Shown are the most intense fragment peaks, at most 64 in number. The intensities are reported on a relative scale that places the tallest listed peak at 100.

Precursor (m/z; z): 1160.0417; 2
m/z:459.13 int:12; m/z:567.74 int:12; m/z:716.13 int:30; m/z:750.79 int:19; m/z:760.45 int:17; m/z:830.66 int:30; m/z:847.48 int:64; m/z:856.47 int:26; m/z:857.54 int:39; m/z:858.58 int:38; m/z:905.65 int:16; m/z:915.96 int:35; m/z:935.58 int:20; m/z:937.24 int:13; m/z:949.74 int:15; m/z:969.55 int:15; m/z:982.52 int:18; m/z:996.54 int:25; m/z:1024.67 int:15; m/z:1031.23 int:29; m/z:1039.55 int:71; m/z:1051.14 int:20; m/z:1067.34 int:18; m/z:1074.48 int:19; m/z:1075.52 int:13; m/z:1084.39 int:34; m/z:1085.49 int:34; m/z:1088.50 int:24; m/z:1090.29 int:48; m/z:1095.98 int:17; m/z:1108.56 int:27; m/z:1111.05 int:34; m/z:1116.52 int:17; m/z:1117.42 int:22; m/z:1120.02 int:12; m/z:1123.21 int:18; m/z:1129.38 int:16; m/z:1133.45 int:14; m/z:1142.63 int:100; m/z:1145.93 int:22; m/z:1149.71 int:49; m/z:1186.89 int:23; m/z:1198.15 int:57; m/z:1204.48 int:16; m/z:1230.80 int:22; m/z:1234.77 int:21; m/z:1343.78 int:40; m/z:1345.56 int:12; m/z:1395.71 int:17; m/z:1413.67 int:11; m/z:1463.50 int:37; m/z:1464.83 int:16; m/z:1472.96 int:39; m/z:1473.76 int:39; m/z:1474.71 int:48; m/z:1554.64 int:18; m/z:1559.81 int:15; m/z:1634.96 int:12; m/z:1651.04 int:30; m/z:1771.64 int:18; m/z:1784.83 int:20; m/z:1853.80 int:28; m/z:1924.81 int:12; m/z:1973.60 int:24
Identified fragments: [(847.48, "y7+"), (1204.48, "y10+ +DIE"), (1463.50, "y12+ +C[Carbamidomethyl]V"), (1853.80, "y16+"), (1039.55, "y18++ +SH"), (856.47, "b9+"), (1230.80, "b12+ +C[Carbamidomethyl]VD"), (1343.78, "b13+ +I"), (1472.96, "b14+ +E"), (1784.83, "b17+ +PQS"), (1559.81, "y13-NH3+"), (1473.76, "b14+ M+1")]
Likeliest peptide: AVASHGYGIC[Carbamidomethyl]VDIEPQSQMEK, probable
Modified residues: carbamidomethylation on C10; Formula: C98H155N27O34S2; Calculated mass: 2318.0671 Da; Mass error: +0.7 ppm; Intensity explained: 25%; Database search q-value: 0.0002; Measured neutral mass: 2318.069 Da; Order not fixed by the main ion series: A1-A3, S4-H5, G6-I9, C10-V11, P15-S17, Q18-K21

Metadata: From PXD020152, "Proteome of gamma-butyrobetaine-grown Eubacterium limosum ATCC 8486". In terms of species, the sample is from Eubacterium limosum. The sample: strain: ATCC 8486; genome: CP019962.1; material: cells; treatment: gamma-butyrobetaine as growth substrate; dose: 50 mM; medium: defined anaerobic low salt medium. Cleaved with trypsin. Measured on Orbitrap Fusion. MS2 resolution: low (0.5 m/z tolerance).